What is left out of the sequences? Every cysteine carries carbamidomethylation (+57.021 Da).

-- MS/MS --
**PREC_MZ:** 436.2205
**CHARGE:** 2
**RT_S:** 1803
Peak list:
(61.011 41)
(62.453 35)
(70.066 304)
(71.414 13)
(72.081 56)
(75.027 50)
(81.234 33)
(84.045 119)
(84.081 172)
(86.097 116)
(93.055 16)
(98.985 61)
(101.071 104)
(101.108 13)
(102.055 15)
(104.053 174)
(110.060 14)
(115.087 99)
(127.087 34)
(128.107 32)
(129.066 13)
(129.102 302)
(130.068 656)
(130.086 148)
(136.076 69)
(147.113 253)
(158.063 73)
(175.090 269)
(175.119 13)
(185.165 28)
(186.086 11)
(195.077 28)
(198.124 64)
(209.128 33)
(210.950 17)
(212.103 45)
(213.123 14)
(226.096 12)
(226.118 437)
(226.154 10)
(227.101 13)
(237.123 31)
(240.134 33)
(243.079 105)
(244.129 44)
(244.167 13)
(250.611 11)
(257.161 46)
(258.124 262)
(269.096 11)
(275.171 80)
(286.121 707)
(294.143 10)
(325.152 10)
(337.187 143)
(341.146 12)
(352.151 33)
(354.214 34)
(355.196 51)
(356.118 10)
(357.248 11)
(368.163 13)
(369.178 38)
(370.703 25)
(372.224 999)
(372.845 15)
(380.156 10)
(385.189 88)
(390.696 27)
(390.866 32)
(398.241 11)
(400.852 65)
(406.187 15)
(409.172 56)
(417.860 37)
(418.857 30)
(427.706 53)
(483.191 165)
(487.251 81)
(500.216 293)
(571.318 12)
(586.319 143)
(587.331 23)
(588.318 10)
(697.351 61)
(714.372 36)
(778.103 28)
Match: [Delta:H(2)C(2)]-MQVDPQK
Probability correct: 85%
Runners-up: none close
Theoretical neutral mass: 870.4269 Da; Bond coverage: 6 of 6; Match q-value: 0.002; Source protein: Solute carrier family 25 member 3 (Slc25a3, Q8VEM8); Protein's organism: Mus musculus; Precursor neutral mass: 870.426 Da
Annotation: 147.113 -> y1 | 275.171 -> y2 | 372.224 -> y3 | 487.251 -> y4 | 244.129 -> y4^2 | 586.319 -> y5 | 714.372 -> y6 | 158.063 -> b1 | 286.121 -> b2 | 385.189 -> b3 | 500.216 -> b4 | 129.102 -> y1-H2O | 130.086 -> y1-NH3 | 257.161 -> y2-H2O | 354.214 -> y3-H2O | 355.196 -> y3-NH3 | 697.351 -> y6-NH3 | 269.096 -> b2-NH3 | 368.163 -> b3-NH3 | 483.191 -> b4-NH3 | 130.068 -> a1 | 258.124 -> a2 | 427.706 -> p-NH3^2 | 198.124 -> PQ-CO internal | 226.118 -> PQ internal | 341.146 -> DPQ internal | 70.066 -> P immonium | 72.081 -> V immonium | 84.045 -> Q-NH3 immonium | 84.081 -> K-NH3 immonium | 101.071 -> Q immonium | 101.108 -> K immonium | 104.053 -> M immonium

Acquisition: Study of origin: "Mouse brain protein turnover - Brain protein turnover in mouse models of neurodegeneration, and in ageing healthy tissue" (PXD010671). Species sampled: Mus musculus. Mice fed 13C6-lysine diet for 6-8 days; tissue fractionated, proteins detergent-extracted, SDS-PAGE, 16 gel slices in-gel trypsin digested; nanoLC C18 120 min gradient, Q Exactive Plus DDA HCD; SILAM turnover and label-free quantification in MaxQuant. Proteins were subjected to digestion with trypsin. Fragmentation mode: HCD.